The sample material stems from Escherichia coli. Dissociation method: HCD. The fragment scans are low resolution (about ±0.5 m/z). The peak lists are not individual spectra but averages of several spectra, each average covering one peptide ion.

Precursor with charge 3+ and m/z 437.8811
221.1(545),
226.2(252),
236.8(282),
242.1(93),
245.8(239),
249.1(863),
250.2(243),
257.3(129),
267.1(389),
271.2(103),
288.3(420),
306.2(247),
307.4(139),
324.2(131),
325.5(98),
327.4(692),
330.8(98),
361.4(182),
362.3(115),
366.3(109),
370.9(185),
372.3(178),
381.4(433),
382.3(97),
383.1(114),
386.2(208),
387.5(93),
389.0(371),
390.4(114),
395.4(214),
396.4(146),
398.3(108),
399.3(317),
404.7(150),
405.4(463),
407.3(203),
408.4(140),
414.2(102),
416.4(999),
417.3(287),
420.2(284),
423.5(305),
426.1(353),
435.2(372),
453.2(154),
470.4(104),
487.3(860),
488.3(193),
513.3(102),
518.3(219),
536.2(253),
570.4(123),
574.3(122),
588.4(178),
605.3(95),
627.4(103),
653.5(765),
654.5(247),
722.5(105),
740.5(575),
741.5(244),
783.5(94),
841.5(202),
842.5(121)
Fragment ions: [(221.1, "a2"), (249.1, "b2"), (271.2, "y2-NH3"), (288.3, "y2"), (306.2, "b3"), (389.0, "y7++"), (398.3, "y3-H2O"), (416.4, "y3"), (417.3, "y3 iso1"), (435.2, "b4"), (487.3, "y4"), (488.3, "y4 iso1"), (518.3, "b5-H2O"), (536.2, "b5"), (570.4, "y5-H2O"), (588.4, "y5"), (605.3, "b6-H2O")]
ID: E(pyro)HGETSTTAQIR (99%)
Mods: cyclisation to pyroglutamate on E1
Molecular formula: C53H86N18O21
Theoretical neutral mass: 1310.6215 Da
Explained intensity: 38%
Protein: Bifunctional (p)ppGpp synthase/hydrolase SpoT (spoT, P0AG24)
Residues the ladder does not order: E1-H2, S6-T7, I11-R12